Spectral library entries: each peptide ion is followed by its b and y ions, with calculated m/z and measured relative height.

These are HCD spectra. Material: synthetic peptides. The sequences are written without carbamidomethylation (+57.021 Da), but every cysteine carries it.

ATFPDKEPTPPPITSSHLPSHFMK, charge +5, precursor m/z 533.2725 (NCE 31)
1) mz:147.113 ab:19 (y1)
2) mz:173.092 ab:27 (b2)
3) mz:278.153 ab:13 (y2)
4) mz:373.686 ab:16 (y6^2)
5) mz:425.222 ab:16 (y3)
6) mz:430.228 ab:4 (y7^2)
7) mz:443.719 ab:4 (b8^2)
8) mz:494.243 ab:6 (b9^2)
9) mz:494.590 ab:6 (y13^3)
10) mz:498.758 ab:4 (y8^2)
11) mz:526.941 ab:36 (y14^3)
12) mz:542.274 ab:6 (y9^2)
13) mz:542.769 ab:5 (b10^2)
14) mz:559.292 ab:34 (y15^3)
15) mz:562.281 ab:8 (y4)
16) mz:585.790 ab:10 (y10^2)
17) mz:636.314 ab:33 (y11^2)
18) mz:649.313 ab:7 (y5)
19) mz:660.335 ab:4 (b6)
20) mz:668.340 ab:24 (y18^3)
21) mz:692.856 ab:9 (y12^2)
22) mz:741.382 ab:55 (y13^2)
23) mz:746.365 ab:100 (y6)
24) mz:749.381 ab:3 (y20^3)
25) mz:789.378 ab:16 (b7)
26) mz:789.909 ab:61 (y14^2)
27) mz:790.404 ab:65 (b15^2)
28) mz:838.435 ab:19 (y15^2)
29) mz:859.449 ab:13 (y7)
30) mz:937.485 ab:3 (y17^2)
31) mz:987.478 ab:7 (b9)
32) mz:996.508 ab:4 (y8)
33) mz:1170.572 ab:3 (y10)
34) mz:1271.620 ab:5 (y11)

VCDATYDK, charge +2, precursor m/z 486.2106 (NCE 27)
1) mz:147.113 ab:7 (y1)
2) mz:260.106 ab:26 (b2)
3) mz:262.140 ab:6 (y2)
4) mz:375.133 ab:5 (b3)
5) mz:425.203 ab:4 (y3)
6) mz:436.676 ab:27 (y7^2)
7) mz:526.251 ab:9 (y4)
8) mz:597.288 ab:18 (y5)
9) mz:712.315 ab:100 (y6)
10) mz:872.345 ab:62 (y7)

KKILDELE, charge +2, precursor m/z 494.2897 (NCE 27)
1) mz:148.060 ab:100 (y1)
2) mz:242.186 ab:2 (b4^2)
3) mz:257.197 ab:8 (b2)
4) mz:261.145 ab:36 (y2)
5) mz:299.700 ab:3 (b5^2)
6) mz:364.221 ab:11 (b6^2)
7) mz:370.281 ab:13 (b3)
8) mz:390.187 ab:3 (y3)
9) mz:420.763 ab:34 (b7^2)
10) mz:483.365 ab:16 (b4)
11) mz:505.214 ab:4 (y4)
12) mz:598.392 ab:14 (b5)
13) mz:618.298 ab:3 (y5)
14) mz:727.435 ab:54 (b6)
15) mz:731.382 ab:2 (y6)
16) mz:840.519 ab:50 (b7)
17) mz:859.477 ab:5 (y7)

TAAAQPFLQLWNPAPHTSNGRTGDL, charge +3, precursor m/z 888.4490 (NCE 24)
1) mz:173.092 ab:11 (b2)
2) mz:244.129 ab:27 (b3)
3) mz:315.166 ab:19 (b4)
4) mz:443.225 ab:20 (b5)
5) mz:577.781 ab:6 (y11^2)
6) mz:613.300 ab:3 (y12^2)
7) mz:618.321 ab:2 (y6)
8) mz:661.826 ab:10 (y13^2)
9) mz:687.346 ab:3 (b7)
10) mz:718.847 ab:6 (y14^2)
11) mz:800.430 ab:2 (b8)
12) mz:811.887 ab:12 (y15^2)
13) mz:819.396 ab:2 (y8)
14) mz:868.429 ab:7 (y16^2)
15) mz:920.443 ab:2 (y9)
16) mz:932.458 ab:9 (y17^2)
17) mz:989.000 ab:7 (y18^2)
18) mz:1041.573 ab:2 (b10)
19) mz:1062.535 ab:4 (y19^2)
20) mz:1111.061 ab:100 (y20^2)
21) mz:1130.074 ab:2 (b21^2)
22) mz:1154.555 ab:12 (y11)
23) mz:1175.090 ab:13 (y21^2)
24) mz:1210.609 ab:7 (y22^2)
25) mz:1246.127 ab:4 (y23^2)
26) mz:1322.645 ab:8 (y13)
27) mz:1436.688 ab:5 (y14)

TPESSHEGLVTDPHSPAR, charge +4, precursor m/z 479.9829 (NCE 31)
1) mz:175.119 ab:5 (y1)
2) mz:199.108 ab:9 (b2)
3) mz:246.156 ab:1 (y2)
4) mz:284.154 ab:32 (y5^2)
5) mz:320.140 ab:2 (b6^2)
6) mz:328.150 ab:2 (b3)
7) mz:332.680 ab:100 (y6^2)
8) mz:343.209 ab:14 (y3)
9) mz:384.662 ab:3 (b7^2)
10) mz:390.193 ab:1 (y7^2)
11) mz:413.172 ab:8 (b8^2)
12) mz:415.182 ab:1 (b4)
13) mz:430.241 ab:51 (y4)
14) mz:440.717 ab:3 (y8^2)
15) mz:469.714 ab:6 (b9^2)
16) mz:472.572 ab:1 (y13^3)
17) mz:490.251 ab:4 (y9^2)
18) mz:501.583 ab:1 (y14^3)
19) mz:502.214 ab:1 (b5)
20) mz:519.249 ab:4 (b10^2)
21) mz:530.594 ab:2 (y15^3)
22) mz:546.793 ab:1 (y10^2)
23) mz:567.300 ab:15 (y5)
24) mz:569.772 ab:1 (b11^2)
25) mz:573.608 ab:3 (y16^3)
26) mz:575.304 ab:2 (y11^2)
27) mz:605.959 ab:5 (y17^3)
28) mz:627.286 ab:3 (b12^2)
29) mz:639.273 ab:1 (b6)
30) mz:639.826 ab:1 (y12^2)
31) mz:664.353 ab:12 (y6)
32) mz:708.355 ab:1 (y13^2)
33) mz:751.871 ab:1 (y14^2)
34) mz:768.316 ab:1 (b7)
35) mz:779.379 ab:2 (y7)
36) mz:795.387 ab:1 (y15^2)
37) mz:825.337 ab:3 (b8)
38) mz:880.427 ab:3 (y8)
39) mz:938.421 ab:7 (b9)
40) mz:979.496 ab:1 (y9)
41) mz:1037.490 ab:4 (b10)
42) mz:1149.601 ab:1 (y11)

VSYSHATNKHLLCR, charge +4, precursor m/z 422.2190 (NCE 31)
1) mz:175.119 ab:18 (y1)
2) mz:187.108 ab:7 (b2)
3) mz:335.150 ab:7 (y2)
4) mz:349.692 ab:33 (y5^2)
5) mz:413.739 ab:3 (y6^2)
6) mz:417.224 ab:37 (y10^3)
7) mz:446.235 ab:39 (y11^3)
8) mz:448.234 ab:27 (y3)
9) mz:500.589 ab:22 (y12^3)
10) mz:521.285 ab:14 (y8^2)
11) mz:529.600 ab:100 (y13^3)
12) mz:556.803 ab:41 (y9^2)
13) mz:561.318 ab:45 (y4)
14) mz:625.333 ab:26 (y10^2)
15) mz:668.849 ab:47 (y11^2)
16) mz:698.377 ab:25 (y5)
17) mz:1112.599 ab:6 (y9)